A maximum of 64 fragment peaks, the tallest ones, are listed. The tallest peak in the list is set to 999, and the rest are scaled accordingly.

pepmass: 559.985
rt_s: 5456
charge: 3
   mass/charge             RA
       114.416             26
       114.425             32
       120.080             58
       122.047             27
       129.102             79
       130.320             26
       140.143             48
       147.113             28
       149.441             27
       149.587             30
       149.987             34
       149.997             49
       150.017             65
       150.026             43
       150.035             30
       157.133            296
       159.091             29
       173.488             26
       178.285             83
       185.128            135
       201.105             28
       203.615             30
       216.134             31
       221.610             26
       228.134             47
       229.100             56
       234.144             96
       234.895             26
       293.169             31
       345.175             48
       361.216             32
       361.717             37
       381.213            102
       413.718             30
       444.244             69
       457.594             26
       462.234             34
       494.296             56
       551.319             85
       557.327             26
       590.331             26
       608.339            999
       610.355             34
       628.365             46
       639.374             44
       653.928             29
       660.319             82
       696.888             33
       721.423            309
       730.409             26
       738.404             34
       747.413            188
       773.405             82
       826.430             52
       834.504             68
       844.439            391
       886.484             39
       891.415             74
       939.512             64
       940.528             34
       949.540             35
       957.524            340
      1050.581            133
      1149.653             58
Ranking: {"ALTDKVTDLLGGLFSK": "99%"}
Formula: C76H128N18O24
Bonds covered: 14 of 15
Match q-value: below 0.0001
Source protein: Mitochondrial import inner membrane translocase subunit TIM44 (TIMM44, O43615)
Order not shown by the fragments: A1-L2
Assigned peaks: y1 at 147.113, y2 at 234.144, y3 at 381.213, y4 at 494.296, y5 at 551.319, y6 at 608.339, y7 at 721.423, y7++ at 361.216, y8 at 834.504, y9 at 949.540, y10 at 1050.581, y11 at 1149.653, y12++ at 639.374, y13++ at 696.888, y14++ at 747.413, b2 at 185.128, b6 at 628.365, b8 at 844.439, b9 at 957.524, y1-H2O at 129.102, y2-H2O at 216.134, y6-H2O at 590.331, y14-H2O++ at 738.404, b6-H2O at 610.355, b8-H2O at 826.430, b8-H2O++ at 413.718, b9-H2O at 939.512, a2 at 157.133, LGG internal at 228.134, TDK internal at 345.175, TDKV internal at 444.244, immonium F at 120.080

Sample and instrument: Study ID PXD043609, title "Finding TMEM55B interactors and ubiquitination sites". Sampled organism(s): Homo sapiens. The sample: strain: U2OS; material: cells; genotype: overexpression of TMEM55B-GFP; extract: GFP immunoprecipitation, gel bands. Proteolysis was carried out with trypsin. Data were collected with HCD fragmentation on Orbitrap Fusion Lumos.